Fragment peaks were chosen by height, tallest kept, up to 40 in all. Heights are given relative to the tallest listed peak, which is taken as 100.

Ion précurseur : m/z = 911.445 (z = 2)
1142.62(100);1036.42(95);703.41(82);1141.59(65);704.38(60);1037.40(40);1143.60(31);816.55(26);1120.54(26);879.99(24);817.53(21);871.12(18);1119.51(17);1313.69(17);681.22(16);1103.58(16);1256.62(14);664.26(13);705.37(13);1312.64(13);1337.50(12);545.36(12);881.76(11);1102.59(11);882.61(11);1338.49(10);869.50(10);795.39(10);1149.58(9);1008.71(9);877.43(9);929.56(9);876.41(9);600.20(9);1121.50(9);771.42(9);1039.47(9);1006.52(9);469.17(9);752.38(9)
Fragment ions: {"y5": 545.36, "y7": 703.41, "y8": 816.55, "y9": 929.56, "y11": 1141.59, "y13": 1312.64, "b6": 681.22, "b9": 1006.52, "b10": 1119.51, "b6-NH3": 664.26, "b8-NH3": 876.41}
Proposed peptides: {"YAM(+15.99)QGNPDLIGTGALER": 0.90}
Matched intensity: 30%
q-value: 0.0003
Order not fixed by the main ion series: Y1-Q4, G5-N6, P7-D8, G11-T12, G13-R17

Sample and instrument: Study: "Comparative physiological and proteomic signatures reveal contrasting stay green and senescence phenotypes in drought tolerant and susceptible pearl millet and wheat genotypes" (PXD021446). Organisms in this study: Triticum aestivum and [Pennisetum] glaucum subsp. monodii. Experimental condition: extract: total protein, SDS-PAGE pre-fractionated, in-gel tryptic digest. The protease used was trypsin. Fragmentation by CID; spectra measured on LTQ Orbitrap Elite. Expect fragment mass errors of up to 0.5 m/z.